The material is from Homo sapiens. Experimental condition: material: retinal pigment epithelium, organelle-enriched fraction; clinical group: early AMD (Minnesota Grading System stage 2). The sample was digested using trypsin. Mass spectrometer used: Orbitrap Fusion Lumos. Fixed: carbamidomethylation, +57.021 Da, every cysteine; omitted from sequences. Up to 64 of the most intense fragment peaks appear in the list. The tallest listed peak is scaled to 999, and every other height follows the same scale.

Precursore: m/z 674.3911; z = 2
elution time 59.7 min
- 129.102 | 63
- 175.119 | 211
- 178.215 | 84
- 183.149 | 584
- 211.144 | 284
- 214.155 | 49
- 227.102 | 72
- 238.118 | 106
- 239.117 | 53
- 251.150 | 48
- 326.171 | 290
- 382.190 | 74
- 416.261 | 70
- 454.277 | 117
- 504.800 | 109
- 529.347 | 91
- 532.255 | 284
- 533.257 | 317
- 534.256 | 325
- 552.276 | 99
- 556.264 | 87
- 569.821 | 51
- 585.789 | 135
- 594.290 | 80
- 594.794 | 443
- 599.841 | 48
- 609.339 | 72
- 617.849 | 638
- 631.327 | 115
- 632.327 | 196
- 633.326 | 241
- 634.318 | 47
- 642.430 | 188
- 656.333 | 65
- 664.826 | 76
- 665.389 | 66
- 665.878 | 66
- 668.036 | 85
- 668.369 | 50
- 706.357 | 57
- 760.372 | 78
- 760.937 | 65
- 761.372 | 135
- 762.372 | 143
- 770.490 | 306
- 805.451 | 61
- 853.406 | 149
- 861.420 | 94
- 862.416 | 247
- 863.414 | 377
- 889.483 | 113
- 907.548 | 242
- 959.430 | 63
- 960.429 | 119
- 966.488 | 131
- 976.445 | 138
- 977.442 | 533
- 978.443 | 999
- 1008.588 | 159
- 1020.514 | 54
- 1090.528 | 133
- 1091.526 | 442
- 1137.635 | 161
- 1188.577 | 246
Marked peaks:
175.119,y1
416.261,y3
529.347,y4
642.430,y5
770.490,y6
907.548,y7
454.277,y7(2+)
1008.588,y8
504.800,y8(2+)
1137.635,y9
617.849,y10(2+)
211.144,b2
706.357,b6
609.339,y10-NH3(2+)
183.149,a2
665.389,precursor-H2O(2+)
665.878,precursor-NH3(2+)
Possible sequences: {"LPETHQLLQLR": "confident, 99%"}
Elemental formula: C60H102N18O17
Bonds covered: 9 of 10
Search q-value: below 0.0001
Protein match: Heme A synthase COX15 (COX15, Q7KZN9)
Taxon: Homo sapiens
Observed mass: 1346.768 Da